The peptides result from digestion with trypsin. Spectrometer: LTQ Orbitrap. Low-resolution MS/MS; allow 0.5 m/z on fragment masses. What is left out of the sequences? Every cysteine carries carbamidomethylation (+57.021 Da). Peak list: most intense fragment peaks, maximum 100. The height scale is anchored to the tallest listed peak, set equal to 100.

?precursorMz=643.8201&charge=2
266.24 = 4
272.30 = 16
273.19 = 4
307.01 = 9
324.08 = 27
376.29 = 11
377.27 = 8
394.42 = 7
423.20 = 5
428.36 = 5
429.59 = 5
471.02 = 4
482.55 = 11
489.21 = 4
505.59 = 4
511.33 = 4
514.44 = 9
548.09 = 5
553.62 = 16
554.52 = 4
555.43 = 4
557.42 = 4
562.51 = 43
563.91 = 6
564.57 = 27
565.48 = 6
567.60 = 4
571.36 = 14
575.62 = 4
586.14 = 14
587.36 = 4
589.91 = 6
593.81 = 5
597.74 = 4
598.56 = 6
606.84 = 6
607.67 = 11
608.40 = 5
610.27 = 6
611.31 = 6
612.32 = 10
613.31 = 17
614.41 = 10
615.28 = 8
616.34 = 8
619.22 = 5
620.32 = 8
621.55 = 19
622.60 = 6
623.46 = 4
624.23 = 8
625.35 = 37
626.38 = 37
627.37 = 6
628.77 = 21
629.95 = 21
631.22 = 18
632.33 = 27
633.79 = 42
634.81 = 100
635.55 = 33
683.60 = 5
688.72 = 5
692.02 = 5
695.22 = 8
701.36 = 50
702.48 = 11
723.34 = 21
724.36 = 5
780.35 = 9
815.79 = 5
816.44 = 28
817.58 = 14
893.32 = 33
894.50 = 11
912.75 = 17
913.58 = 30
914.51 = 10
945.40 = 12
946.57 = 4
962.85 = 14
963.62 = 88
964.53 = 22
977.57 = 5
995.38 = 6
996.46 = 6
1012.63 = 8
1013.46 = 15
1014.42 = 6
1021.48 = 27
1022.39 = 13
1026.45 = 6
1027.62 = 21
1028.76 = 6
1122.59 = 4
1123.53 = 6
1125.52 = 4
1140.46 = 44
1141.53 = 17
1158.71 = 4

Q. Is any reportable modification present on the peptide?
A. Yes, the peptide bears a heavy SILAC label on K10.

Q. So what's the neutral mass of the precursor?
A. Neutral mass: 1285.626 Da; formula: (m/z − 1.00728) × 2.

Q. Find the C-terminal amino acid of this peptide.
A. Lysine, symbol K.

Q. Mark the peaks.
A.
- y2 +LK(+6.02), 266.24
- y3 +Q, 394.42
- y5 +GI, 564.57
- y6 +H, 701.36
- y7 +D, 816.44
- y8 +F, 963.62
- y8(2+), 482.55
- y9 +C, 1123.53
- y9(2+), 562.51
- b2 +YC, 324.08
- b4 +FD, 586.14
- b5 +H, 723.34
- b6 +G, 780.35
- b7 +I, 893.32
- b8 +Q, 1021.48
- y3-H2O, 376.29
- precursor-H2O(2+), 634.81
- y5+i, 565.48
- y6+i, 702.48
- b5+i, 724.36
- y7+i, 817.58
- b7+i, 894.50
- y8+i, 964.53
- b8+i, 1022.39

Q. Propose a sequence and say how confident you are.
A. YCFDHGIQLK(+6.02)
Certainty: 99%